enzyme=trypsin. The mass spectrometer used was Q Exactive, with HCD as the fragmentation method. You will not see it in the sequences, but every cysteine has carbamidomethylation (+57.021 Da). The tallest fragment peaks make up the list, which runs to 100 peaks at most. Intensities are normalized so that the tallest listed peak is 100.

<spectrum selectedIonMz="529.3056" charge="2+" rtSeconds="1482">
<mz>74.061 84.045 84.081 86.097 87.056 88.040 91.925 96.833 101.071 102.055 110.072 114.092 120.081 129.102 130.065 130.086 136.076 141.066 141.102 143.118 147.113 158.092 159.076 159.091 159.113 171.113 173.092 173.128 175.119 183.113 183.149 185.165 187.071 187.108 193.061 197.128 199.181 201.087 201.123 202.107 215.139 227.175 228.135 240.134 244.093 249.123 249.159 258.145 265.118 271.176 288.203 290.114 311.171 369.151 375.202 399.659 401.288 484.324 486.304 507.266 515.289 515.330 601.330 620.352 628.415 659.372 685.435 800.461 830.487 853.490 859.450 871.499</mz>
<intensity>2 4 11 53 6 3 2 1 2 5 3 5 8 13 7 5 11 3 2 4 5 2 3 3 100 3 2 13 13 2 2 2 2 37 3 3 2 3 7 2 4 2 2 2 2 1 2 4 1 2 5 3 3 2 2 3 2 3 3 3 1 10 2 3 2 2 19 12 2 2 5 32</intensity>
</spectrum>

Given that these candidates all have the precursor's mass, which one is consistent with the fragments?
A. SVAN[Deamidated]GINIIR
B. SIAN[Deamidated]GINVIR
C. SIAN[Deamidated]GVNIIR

A (SVAN[Deamidated]GINIIR). In terms of matched b and y ions, the counts are 10 for A, 3 for B and 5 for C.

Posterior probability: 99%
Peak identities: [(86.097, "immonium L/I"), (87.056, "immonium N"), (143.118, "int VA-28"), (158.092, "y(1)-17"), (159.076, "int AN[Deamidated]-28"), (159.113, "a(2)"), (171.113, "int VA"), (175.119, "y(1)"), (187.071, "int AN[Deamidated]"), (187.108, "b(2)"), (199.181, "int II-28"), (227.175, "int II"), (228.135, "int IN"), (240.134, "b(3)-18"), (244.093, "int AN[Deamidated]G"), (258.145, "b(3)"), (271.176, "y(2)-17"), (288.203, "y(2)"), (401.288, "y(3)"), (515.330, "y(4)"), (628.415, "y(5)"), (685.435, "y(6)"), (800.461, "y(7)"), (871.499, "y(8)")]